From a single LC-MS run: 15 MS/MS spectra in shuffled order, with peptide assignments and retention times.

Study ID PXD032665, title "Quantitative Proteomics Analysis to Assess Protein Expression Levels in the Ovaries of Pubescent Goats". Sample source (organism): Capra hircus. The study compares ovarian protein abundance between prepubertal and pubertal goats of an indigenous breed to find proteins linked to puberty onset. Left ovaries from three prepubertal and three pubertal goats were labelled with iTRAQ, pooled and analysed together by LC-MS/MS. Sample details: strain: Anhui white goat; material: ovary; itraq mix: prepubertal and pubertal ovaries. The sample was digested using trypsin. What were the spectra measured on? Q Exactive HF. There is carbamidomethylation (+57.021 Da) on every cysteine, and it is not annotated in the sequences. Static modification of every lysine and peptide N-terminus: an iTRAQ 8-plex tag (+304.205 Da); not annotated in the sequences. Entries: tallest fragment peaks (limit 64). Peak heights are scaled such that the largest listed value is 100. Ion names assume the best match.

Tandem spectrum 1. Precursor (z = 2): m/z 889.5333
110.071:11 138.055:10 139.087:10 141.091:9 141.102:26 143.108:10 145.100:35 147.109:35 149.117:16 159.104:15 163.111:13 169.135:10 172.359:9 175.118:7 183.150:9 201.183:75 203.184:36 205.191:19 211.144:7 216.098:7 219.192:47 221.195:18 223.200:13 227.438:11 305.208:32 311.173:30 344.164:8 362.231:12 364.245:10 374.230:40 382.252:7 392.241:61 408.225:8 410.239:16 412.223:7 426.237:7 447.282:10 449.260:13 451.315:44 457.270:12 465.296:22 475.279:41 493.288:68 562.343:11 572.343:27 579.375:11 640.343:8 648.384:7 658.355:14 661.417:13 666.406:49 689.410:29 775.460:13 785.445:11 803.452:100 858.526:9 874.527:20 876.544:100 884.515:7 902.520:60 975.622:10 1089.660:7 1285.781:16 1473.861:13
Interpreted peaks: 183.150 is int PI-CO, 211.144 is int PI, 216.098 is int SQ, 305.208 is whole tag, 311.173 is int PVN, 364.245 is a1, 392.241 is b1, 410.239 is int PVNV, 451.315 is y1, 465.296 is a2, 475.279 is b2-H2O, 493.288 is b2, 562.343 is a3, 579.375 is y2, 661.417 is a4, 666.406 is y3, 689.410 is b4, 775.460 is a5, 785.445 is b5-H2O, 803.452 is b5, 858.526 is y5-H2O, 874.527 is a6, 876.544 is y5, 884.515 is b6-H2O, 902.520 is b6, 975.622 is y6, 1089.660 is y7, 1285.781 is y9
Possible identities:
* STPVNVPISQK - 0.99
tR = 34.8 min

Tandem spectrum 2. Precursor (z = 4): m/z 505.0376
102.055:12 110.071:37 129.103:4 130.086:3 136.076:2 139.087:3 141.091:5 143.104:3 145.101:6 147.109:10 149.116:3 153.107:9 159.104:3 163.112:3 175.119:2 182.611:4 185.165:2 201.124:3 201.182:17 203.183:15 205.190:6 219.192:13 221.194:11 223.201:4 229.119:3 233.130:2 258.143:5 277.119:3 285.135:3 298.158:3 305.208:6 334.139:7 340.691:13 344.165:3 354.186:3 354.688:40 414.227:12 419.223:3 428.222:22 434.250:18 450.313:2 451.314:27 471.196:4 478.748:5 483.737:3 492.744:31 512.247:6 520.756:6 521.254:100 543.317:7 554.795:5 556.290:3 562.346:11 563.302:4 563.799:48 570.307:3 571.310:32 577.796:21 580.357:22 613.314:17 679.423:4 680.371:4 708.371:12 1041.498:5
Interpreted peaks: 102.055 is Imm-E, 110.071 is Imm-H, 201.124 is int VE-CO, 229.119 is int VE, 285.135 is int HF, 334.139 is int FEG, 354.688 is b3^2, 428.222 is b4^2, 434.250 is b1, 451.314 is y1, 471.196 is int HFEG, 483.737 is b5-H2O^2, 492.744 is b5^2, 512.247 is b6-H2O^2, 521.254 is b6^2, 543.317 is a2, 562.346 is y2-H2O, 571.310 is b2, 577.796 is b7^2, 580.357 is y2, 613.314 is b8^2, 679.423 is y3, 680.371 is a3, 708.371 is b3, 1041.498 is b6
Possible identities:
* EHHFEGIALVEK - 0.99
tR = 36.1 min

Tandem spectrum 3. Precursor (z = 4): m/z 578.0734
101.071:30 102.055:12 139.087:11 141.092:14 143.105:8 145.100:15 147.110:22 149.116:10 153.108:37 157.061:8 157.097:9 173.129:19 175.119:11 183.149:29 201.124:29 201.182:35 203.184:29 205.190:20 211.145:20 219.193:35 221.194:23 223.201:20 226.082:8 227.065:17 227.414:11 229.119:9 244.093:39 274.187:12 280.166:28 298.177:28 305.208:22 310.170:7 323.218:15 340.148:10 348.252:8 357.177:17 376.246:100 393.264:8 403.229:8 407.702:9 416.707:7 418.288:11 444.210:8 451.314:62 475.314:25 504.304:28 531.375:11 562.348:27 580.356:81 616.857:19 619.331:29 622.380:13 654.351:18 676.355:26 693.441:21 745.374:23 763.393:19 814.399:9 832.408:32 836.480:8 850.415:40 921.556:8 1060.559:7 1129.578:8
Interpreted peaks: 101.071 is Imm-Q, 102.055 is Imm-E, 173.129 is int LS-CO, 183.149 is int PL-CO, 201.124 is int LS, 211.145 is int PL, 229.119 is int DL, 244.093 is int QD, 348.252 is a1, 357.177 is int LQD, 376.246 is b1, 451.314 is y1, 504.304 is b2, 562.348 is y2-H2O, 580.356 is y2, 616.857 is y8-NH3^2, 619.331 is b3, 676.355 is b4, 693.441 is y3, 745.374 is b5-H2O, 763.393 is b5, 832.408 is b6-H2O, 850.415 is b6, 921.556 is y5, 1060.559 is b8, 1129.578 is b9-H2O
Possible identities:
* AQDGSSPLSLQDLIEK - 0.99
tR = 52.0 min

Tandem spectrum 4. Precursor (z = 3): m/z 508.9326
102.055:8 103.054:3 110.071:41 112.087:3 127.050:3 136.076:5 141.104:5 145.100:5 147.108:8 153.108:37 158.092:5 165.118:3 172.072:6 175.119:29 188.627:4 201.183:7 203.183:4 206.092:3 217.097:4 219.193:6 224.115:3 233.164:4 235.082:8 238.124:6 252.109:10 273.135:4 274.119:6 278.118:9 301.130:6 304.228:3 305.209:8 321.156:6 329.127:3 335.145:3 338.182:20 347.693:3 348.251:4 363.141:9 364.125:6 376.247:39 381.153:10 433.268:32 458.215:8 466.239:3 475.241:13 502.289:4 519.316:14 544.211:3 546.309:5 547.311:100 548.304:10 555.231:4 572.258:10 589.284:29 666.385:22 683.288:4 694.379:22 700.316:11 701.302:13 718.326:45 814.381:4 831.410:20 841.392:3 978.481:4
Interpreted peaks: 102.055 is Imm-E, 110.071 is Imm-H, 112.087 is Imm-R-NH3, 136.076 is Imm-Y, 158.092 is y1-NH3, 172.072 is int GN, 175.119 is y1, 224.115 is int NH-CO, 238.124 is y3^2, 252.109 is int NH, 273.135 is int HY-CO, 301.130 is int HY, 321.156 is y2-NH3, 338.182 is y2, 348.251 is a1, 363.141 is int ENH-H2O, 376.247 is b1, 381.153 is int ENH, 433.268 is b2, 458.215 is y3-NH3, 475.241 is y3, 519.316 is a3, 544.211 is int ENHY, 547.311 is b3, 572.258 is y4-NH3, 589.284 is y4, 666.385 is a4, 694.379 is b4, 700.316 is y5-H2O, 701.302 is y5-NH3, 718.326 is y5, 814.381 is y6-NH3, 831.410 is y6, 978.481 is y7
Possible identities:
* AGNFLENHYR - 0.99
tR = 33.6 min

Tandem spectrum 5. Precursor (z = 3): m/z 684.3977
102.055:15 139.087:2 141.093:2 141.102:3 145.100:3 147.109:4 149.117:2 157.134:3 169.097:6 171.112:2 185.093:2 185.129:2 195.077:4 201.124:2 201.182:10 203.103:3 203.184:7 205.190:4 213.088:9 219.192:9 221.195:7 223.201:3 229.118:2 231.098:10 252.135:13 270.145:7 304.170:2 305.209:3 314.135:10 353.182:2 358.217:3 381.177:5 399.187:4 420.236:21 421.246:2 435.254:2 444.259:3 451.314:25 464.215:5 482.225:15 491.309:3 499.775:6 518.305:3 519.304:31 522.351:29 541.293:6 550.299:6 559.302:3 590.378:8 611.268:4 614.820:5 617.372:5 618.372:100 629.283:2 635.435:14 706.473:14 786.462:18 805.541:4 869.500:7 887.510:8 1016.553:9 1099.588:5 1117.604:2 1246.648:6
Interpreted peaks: 102.055 is Imm-E, 141.102 is int PA-CO, 157.134 is int AL-CO, 169.097 is int PA, 171.112 is int VA, 185.129 is int AL, 201.124 is int EV-CO, 203.103 is int TE-CO, 213.088 is int TE-H2O, 229.118 is int EV, 231.098 is int TE, 252.135 is int PAT-H2O, 270.145 is int PAT, 305.209 is whole tag, 399.187 is int PATE, 420.236 is b1, 451.314 is y1, 491.309 is a2, 519.304 is b2, 522.351 is y2, 590.378 is a3, 618.372 is b3, 635.435 is y3, 706.473 is y4, 786.462 is b5, 805.541 is y5, 869.500 is b6-H2O, 887.510 is b6, 1016.553 is b7, 1099.588 is b8-H2O, 1117.604 is b8, 1246.648 is b9
Possible identities:
* DVVPATETEVALAK - 0.99
tR = 41.7 min

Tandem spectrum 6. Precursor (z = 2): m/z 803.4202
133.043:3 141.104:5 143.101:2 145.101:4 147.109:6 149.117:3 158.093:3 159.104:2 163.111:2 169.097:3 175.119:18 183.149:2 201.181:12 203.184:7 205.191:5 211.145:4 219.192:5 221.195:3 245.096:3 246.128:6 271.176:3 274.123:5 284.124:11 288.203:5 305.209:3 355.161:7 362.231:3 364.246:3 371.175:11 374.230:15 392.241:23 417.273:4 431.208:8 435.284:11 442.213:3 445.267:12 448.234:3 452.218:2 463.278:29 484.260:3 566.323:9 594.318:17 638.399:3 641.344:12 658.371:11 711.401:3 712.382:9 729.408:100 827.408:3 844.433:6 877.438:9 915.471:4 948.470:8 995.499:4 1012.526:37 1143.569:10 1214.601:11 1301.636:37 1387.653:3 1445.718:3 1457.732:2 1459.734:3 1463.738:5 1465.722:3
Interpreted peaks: 133.043 is Imm-C(cam), 158.093 is y1-NH3, 169.097 is int PA, 175.119 is y1, 183.149 is int PL-CO, 211.145 is int PL, 246.128 is int LC-CO, 271.176 is y2-NH3, 274.123 is int LC, 284.124 is int PAD, 288.203 is y2, 355.161 is int PADA, 364.246 is a1, 371.175 is int PLC, 392.241 is b1, 431.208 is y3-NH3, 435.284 is a2, 442.213 is int APLC, 445.267 is b2-H2O, 448.234 is y3, 463.278 is b2, 484.260 is int PLCL, 566.323 is a3, 594.318 is b3, 641.344 is y5-NH3, 658.371 is y5, 712.382 is y6-NH3, 729.408 is y6, 827.408 is y7-NH3, 844.433 is y7, 877.438 is b6, 915.471 is y8, 948.470 is b7, 995.499 is y9-NH3, 1012.526 is y9, 1143.569 is y10, 1214.601 is y11
Possible identities:
* SAMPADAPLCLR - 0.99
tR = 40.9 min

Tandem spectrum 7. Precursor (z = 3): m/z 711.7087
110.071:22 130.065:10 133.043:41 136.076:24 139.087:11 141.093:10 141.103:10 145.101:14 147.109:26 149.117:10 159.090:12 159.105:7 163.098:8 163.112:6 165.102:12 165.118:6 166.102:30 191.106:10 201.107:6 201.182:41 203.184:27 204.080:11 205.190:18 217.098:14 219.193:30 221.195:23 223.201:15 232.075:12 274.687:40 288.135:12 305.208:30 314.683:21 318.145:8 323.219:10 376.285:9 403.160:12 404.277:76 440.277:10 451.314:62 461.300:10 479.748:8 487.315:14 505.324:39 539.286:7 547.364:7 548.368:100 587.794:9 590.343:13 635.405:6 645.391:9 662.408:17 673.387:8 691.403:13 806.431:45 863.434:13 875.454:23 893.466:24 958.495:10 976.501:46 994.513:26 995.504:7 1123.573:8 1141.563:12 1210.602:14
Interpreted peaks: 133.043 is Imm-C(cam), 159.090 is Imm-W, 204.080 is int CA-CO, 232.075 is int CA, 274.687 is y2^2, 288.135 is int TW, 305.208 is whole tag, 376.285 is a1, 403.160 is int TWD, 404.277 is b1, 451.314 is y1, 487.315 is b2-H2O, 505.324 is b2, 548.368 is y2, 645.391 is y3-NH3, 662.408 is y3, 673.387 is b3-H2O, 691.403 is b3, 806.431 is b4, 875.454 is b5-H2O, 893.466 is b5, 976.501 is b6-H2O, 994.513 is b6, 1123.573 is b7-H2O, 1141.563 is b7
Possible identities:
* VTWDSTFCAVNPK - 0.99
tR = 45.2 min

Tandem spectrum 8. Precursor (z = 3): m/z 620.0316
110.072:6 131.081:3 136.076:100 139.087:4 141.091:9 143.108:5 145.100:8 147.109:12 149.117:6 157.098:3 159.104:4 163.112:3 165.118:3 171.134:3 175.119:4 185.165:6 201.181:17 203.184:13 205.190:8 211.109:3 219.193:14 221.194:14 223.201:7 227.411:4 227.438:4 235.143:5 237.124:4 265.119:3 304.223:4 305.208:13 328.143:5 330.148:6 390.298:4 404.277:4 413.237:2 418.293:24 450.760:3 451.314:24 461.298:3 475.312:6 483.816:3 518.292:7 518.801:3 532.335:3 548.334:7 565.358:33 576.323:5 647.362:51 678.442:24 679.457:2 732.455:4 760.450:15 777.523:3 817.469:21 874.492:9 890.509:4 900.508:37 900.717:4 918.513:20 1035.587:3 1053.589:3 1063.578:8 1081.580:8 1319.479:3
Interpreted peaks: 136.076 is Imm-Y, 237.124 is int TY-CO, 265.119 is int TY, 390.298 is a1, 418.293 is b1, 451.314 is y1, 475.312 is b2, 532.335 is b3, 548.334 is y2-NH3, 565.358 is y2, 647.362 is b4, 678.442 is y3, 732.455 is a5, 760.450 is b5, 817.469 is b6, 900.508 is b7-H2O, 918.513 is b7, 1063.578 is b8-H2O, 1081.580 is b8
Possible identities:
* LGGDLGTYVINK - 0.99
tR = 46.1 min

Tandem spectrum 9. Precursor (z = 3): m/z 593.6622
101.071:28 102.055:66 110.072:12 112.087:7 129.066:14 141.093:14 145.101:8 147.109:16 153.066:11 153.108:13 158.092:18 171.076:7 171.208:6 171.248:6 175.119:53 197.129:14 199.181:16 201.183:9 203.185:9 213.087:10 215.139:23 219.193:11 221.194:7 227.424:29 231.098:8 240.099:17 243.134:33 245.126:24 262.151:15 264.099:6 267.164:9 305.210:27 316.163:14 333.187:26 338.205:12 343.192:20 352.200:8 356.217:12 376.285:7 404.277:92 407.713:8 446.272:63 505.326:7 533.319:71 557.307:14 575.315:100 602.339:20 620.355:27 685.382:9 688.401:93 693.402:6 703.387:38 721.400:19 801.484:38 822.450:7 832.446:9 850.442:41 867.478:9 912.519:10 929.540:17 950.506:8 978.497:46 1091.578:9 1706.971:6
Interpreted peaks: 101.071 is Imm-Q, 102.055 is Imm-E, 112.087 is Imm-R-NH3, 158.092 is y1-NH3, 175.119 is y1, 213.087 is int TE-H2O, 215.139 is int IE-CO, 231.098 is int TE, 243.134 is int IE, 245.126 is y2-NH3, 262.151 is y2, 305.210 is whole tag, 316.163 is y3-NH3, 333.187 is y3, 338.205 is int LIE-H2O, 356.217 is int LIE, 376.285 is a1, 404.277 is b1, 446.272 is y4, 505.326 is a2, 533.319 is b2, 557.307 is y5-H2O, 575.315 is y5, 602.339 is b3-H2O, 620.355 is b3, 688.401 is y6, 693.402 is a4, 703.387 is b4-H2O, 721.400 is b4, 801.484 is y7, 822.450 is a5, 832.446 is b5-H2O, 850.442 is b5, 912.519 is y8-NH3, 929.540 is y8, 950.506 is a6, 978.497 is b6, 1091.578 is b7
Possible identities:
* VESTEQLIEIASR - 0.99
tR = 51.4 min

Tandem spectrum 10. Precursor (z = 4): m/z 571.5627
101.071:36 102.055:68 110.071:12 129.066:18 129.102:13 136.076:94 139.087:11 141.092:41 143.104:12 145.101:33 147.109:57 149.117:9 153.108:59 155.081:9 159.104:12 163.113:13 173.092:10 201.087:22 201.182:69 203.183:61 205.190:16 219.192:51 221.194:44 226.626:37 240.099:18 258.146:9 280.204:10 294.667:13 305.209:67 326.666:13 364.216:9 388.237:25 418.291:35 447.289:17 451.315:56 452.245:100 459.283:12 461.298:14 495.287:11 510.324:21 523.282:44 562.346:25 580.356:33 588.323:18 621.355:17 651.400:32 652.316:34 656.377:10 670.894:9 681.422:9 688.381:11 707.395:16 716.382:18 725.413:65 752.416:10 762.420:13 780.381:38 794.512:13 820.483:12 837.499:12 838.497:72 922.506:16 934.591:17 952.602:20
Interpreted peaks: 101.071 is Imm-Q, 102.055 is Imm-E, 136.076 is Imm-Y, 305.209 is whole tag, 451.315 is y1, 452.245 is b1, 459.283 is b2-CH4SO, 495.287 is a2, 523.282 is b2, 562.346 is y2-H2O, 580.356 is y2, 588.323 is b3-CH4SO, 651.400 is y3, 670.894 is y6^2, 707.395 is int YKE-H2O, 716.382 is b4-CH4SO, 725.413 is int YKE, 762.420 is y4-NH3, 780.381 is b4
Possible identities:
* M[Oxidation]AEQYKEQAEK - 0.99
tR = 26.7 min

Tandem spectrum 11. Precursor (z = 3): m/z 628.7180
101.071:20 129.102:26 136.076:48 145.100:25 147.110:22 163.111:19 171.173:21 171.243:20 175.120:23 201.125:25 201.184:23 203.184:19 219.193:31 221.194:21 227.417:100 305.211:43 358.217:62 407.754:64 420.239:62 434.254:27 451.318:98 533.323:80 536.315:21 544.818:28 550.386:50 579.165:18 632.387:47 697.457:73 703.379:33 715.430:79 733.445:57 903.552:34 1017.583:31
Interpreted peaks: 201.125 is int VT, 305.211 is whole tag, 420.239 is b1, 451.318 is y1, 533.323 is b2, 550.386 is y2, 632.387 is b3, 697.457 is y3, 715.430 is b4-H2O, 733.445 is b4, 903.552 is b6, 1017.583 is b7
Possible identities:
* DIVTVANAVFVK - 0.99
tR = 51.9 min

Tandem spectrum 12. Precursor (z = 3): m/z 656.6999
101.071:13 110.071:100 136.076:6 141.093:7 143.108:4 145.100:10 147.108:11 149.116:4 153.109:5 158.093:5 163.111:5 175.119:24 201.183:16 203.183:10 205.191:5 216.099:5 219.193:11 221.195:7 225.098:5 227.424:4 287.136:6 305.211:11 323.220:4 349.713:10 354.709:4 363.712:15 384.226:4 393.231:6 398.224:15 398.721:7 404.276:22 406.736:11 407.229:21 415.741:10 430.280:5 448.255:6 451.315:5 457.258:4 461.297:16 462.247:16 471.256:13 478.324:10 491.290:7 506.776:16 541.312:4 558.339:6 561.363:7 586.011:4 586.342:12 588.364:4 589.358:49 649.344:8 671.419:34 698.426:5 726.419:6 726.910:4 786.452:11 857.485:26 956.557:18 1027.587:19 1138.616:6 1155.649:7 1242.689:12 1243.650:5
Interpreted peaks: 101.071 is Imm-Q, 110.071 is Imm-H, 158.093 is y1-NH3, 175.119 is y1, 216.099 is int SQ, 225.098 is int HS, 287.136 is int SQA, 305.211 is whole tag, 354.709 is b4-H2O^2, 363.712 is b4^2, 384.226 is int LQAA, 398.224 is b5-H2O^2, 398.721 is b5-NH3^2, 404.276 is b1, 407.229 is b5^2, 430.280 is y4, 461.297 is b2, 462.247 is b6-H2O^2, 471.256 is b6^2, 506.776 is b7^2, 541.312 is y5-NH3, 558.339 is y5, 561.363 is a3, 589.358 is b3, 649.344 is b10^2, 671.419 is y6, 698.426 is a4, 726.419 is b4, 786.452 is y7, 857.485 is y8, 956.557 is y9, 1027.587 is y10, 1138.616 is y11-NH3, 1155.649 is y11, 1242.689 is y12
Possible identities:
* VGQHSQAVADLQAALR - 0.99
tR = 40.1 min

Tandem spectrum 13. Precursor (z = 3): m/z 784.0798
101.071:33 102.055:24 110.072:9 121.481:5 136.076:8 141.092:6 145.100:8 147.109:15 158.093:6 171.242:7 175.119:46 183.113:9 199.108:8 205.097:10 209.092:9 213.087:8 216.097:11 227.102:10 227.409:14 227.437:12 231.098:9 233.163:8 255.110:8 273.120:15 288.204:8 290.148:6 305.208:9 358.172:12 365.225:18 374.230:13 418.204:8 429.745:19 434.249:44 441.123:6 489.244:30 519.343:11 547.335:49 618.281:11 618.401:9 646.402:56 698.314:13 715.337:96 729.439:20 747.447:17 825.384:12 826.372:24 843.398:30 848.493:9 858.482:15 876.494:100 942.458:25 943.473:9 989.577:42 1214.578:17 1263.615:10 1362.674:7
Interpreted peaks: 101.071 is Imm-Q, 102.055 is Imm-E, 158.093 is y1-NH3, 175.119 is y1, 199.108 is int PE-CO, 205.097 is int FG, 209.092 is int PE-H2O, 213.087 is int TE-H2O, 216.097 is int SQ, 227.102 is int PE, 231.098 is int TE, 273.120 is y2-NH3, 290.148 is y2, 358.172 is y6^2, 418.204 is y3, 434.249 is b1, 489.244 is y4, 519.343 is a2, 547.335 is b2, 618.281 is y5, 618.401 is a3, 646.402 is b3, 698.314 is y6-NH3, 715.337 is y6, 729.439 is b4-H2O, 747.447 is b4, 825.384 is y7-H2O, 826.372 is y7-NH3, 843.398 is y7, 858.482 is b5-H2O, 876.494 is b5, 942.458 is y8, 989.577 is b6, 1214.578 is y11
Possible identities:
* ELVTELFGSQVQPEAQDR - 0.99
tR = 54.5 min

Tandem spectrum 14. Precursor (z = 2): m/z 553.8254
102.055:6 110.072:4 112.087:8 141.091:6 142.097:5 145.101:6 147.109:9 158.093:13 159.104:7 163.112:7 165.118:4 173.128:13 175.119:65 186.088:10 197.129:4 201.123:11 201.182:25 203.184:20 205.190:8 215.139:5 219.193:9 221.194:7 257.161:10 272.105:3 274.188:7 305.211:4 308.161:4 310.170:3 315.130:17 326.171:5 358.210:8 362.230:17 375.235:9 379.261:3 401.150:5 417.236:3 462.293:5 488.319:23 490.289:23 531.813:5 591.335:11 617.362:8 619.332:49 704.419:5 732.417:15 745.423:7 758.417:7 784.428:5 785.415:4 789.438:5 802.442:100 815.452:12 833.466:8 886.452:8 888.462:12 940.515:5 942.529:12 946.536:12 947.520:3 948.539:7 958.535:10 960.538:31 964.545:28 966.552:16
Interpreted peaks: 102.055 is Imm-E, 112.087 is Imm-R-NH3, 158.093 is y1-NH3, 175.119 is y1, 257.161 is y2-NH3, 274.188 is y2, 305.211 is whole tag, 358.210 is y3-NH3, 362.230 is b1, 375.235 is y3, 462.293 is a2, 488.319 is y4, 490.289 is b2, 591.335 is a3, 617.362 is y5, 619.332 is b3, 732.417 is b4, 745.423 is y6, 815.452 is b5-H2O, 833.466 is b5
Possible identities:
* GQEITVR - 0.99
tR = 24.6 min

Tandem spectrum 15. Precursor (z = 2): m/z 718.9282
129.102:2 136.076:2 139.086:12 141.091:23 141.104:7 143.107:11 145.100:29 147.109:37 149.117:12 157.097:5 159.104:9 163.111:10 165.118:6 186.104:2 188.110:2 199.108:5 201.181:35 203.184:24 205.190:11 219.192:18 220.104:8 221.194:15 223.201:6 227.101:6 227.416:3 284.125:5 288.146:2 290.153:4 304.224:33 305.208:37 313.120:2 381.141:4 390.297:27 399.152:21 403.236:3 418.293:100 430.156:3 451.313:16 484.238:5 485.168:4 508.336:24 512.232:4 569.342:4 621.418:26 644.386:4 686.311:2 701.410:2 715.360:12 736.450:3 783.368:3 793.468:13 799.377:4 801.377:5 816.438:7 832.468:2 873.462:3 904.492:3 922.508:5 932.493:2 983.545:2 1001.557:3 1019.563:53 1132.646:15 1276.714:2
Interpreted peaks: 305.208 is whole tag, 390.297 is a1, 418.293 is b1, 451.313 is y1, 508.336 is y2, 512.232 is int PEGDL, 621.418 is y3, 644.386 is b3, 701.410 is b4, 736.450 is y4, 793.468 is y5, 816.438 is b5, 904.492 is y6-H2O, 922.508 is y6, 1001.557 is y7-H2O, 1019.563 is y7
Possible identities:
* LPEGDLGK - 0.99
tR = 35.0 min